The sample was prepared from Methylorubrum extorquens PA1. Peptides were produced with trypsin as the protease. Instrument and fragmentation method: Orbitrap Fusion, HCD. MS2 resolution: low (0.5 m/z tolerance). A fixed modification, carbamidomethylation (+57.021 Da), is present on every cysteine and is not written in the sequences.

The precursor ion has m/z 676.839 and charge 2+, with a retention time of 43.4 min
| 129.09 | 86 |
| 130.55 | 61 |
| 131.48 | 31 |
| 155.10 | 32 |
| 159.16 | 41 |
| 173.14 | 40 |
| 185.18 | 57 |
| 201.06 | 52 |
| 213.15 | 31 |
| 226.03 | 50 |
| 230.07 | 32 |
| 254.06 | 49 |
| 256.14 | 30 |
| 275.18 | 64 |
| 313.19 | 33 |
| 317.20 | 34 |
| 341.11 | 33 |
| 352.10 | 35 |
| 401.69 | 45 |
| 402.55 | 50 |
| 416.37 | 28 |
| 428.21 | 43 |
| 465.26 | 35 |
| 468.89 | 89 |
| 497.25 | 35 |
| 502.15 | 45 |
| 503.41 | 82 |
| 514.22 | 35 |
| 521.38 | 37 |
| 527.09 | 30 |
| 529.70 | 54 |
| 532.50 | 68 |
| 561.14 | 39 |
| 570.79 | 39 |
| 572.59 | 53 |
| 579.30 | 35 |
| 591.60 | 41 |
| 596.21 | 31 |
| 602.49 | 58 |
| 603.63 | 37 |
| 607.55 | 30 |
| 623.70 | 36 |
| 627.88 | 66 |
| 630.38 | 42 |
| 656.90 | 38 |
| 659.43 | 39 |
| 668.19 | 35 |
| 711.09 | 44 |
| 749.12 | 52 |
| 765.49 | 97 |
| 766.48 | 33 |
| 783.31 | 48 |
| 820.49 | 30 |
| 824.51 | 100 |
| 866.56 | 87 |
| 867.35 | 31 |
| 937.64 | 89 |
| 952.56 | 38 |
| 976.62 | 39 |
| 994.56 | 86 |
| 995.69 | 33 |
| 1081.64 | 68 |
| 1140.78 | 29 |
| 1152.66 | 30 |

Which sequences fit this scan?
EAASGATYVLDGAK
Assignment confidence: near certain
Not ruled out: none in contention

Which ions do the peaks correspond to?
173.14 -> a2, 201.06 -> b2, 275.18 -> y3, 416.37 -> b5, 503.41 -> y5, 602.49 -> y6, 668.19 -> prec-H2O 2+, 765.49 -> y7, 766.48 -> y7 13C, 866.56 -> y8, 937.64 -> y9, 994.56 -> y10, 995.69 -> y10 13C, 1081.64 -> y11, 1152.66 -> y12

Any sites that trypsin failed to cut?
It has none.

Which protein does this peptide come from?
tRNA (cytidine/uridine-2'-O-)-methyltransferase TrmJ (trmJ, A0A2N9APA4), residues 48 to 61.

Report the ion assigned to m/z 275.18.
The signal at m/z 275.18 is annotated y3: the last 3 residues (GAK), charge 1+.

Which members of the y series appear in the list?
y3, y5, y6, y7, y8, y9, y10, y11 and y12.